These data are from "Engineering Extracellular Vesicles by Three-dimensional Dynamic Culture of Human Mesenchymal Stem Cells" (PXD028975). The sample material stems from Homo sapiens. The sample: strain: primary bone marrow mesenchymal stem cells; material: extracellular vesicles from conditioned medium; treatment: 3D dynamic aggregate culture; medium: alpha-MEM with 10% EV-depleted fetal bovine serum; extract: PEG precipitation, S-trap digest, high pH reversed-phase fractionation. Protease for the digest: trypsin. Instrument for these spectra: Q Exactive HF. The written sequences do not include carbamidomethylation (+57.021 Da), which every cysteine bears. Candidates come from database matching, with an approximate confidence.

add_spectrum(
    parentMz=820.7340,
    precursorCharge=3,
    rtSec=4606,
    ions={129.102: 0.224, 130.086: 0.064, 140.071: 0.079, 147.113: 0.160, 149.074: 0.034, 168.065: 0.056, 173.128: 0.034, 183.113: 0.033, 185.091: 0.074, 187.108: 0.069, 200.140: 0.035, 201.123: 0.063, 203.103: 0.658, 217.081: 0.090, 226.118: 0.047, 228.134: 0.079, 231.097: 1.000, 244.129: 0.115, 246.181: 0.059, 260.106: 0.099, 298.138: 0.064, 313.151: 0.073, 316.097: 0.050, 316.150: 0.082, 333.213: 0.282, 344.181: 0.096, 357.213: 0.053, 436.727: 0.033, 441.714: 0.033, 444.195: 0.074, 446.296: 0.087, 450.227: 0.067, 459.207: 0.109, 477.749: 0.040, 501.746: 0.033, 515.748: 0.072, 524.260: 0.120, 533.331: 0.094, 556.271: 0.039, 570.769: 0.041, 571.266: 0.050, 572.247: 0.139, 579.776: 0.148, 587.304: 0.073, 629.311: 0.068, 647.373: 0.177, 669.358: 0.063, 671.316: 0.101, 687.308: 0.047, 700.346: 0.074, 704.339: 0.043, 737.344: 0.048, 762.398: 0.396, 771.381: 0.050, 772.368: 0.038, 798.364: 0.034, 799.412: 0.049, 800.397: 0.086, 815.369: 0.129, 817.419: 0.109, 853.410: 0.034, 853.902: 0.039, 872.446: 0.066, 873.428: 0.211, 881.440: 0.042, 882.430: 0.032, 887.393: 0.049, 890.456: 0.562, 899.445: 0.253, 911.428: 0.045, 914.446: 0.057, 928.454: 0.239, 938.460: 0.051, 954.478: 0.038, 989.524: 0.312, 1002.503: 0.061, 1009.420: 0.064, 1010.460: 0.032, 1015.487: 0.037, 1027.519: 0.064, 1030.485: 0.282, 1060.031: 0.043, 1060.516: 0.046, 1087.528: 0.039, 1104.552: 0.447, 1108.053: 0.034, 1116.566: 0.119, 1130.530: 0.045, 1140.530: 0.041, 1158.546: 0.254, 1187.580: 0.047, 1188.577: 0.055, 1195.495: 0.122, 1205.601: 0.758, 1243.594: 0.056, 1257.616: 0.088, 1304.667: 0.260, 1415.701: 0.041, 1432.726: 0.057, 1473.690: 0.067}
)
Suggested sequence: unidentified
Observed mass: 2459.180 Da